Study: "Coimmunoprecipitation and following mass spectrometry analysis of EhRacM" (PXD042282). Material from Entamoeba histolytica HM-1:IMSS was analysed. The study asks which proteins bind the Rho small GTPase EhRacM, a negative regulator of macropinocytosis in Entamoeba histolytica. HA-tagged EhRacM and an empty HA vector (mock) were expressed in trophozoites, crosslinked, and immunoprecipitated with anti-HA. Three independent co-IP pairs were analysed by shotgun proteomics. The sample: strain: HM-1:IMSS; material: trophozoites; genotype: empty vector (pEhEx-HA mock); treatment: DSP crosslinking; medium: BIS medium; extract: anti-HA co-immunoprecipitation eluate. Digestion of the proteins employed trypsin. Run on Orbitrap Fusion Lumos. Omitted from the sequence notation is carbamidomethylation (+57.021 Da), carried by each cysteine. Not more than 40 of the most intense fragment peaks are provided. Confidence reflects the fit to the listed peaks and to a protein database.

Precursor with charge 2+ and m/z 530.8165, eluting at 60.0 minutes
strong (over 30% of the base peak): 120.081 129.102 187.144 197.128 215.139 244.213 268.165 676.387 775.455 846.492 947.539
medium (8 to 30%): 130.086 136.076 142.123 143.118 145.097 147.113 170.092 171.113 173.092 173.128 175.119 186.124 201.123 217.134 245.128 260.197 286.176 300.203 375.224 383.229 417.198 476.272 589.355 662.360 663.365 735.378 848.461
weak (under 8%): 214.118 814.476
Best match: ITAVSLTDLK
Confidence: firm, 99%
Precursor mass error: +0.8 ppm; Intensity explained: 72%; Bonds covered: 9 of 9; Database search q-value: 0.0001; Protein: Phosphoinositide phosphatase, putative (EHI_141860, C4LW32); Neutral mass: 1059.618 Da
Fragment ions: {"129.10": "y1-H2O", "130.09": "y1-NH3", "143.12": "internal-AV-CO", "145.10": "internal-TA-CO", "147.11": "y1", "171.11": "internal-AV", "173.09": "internal-TA", "173.13": "internal-SL-CO", "187.14": "a2", "197.13": "b2-H2O", "201.12": "internal-SL", "215.14": "b2", "260.20": "y2", "268.17": "b3-H2O", "286.18": "b3", "375.22": "y3", "417.20": "internal-SLTD", "476.27": "y4", "589.36": "y5", "676.39": "y6", "775.46": "y7", "846.49": "y8", "947.54": "y9"}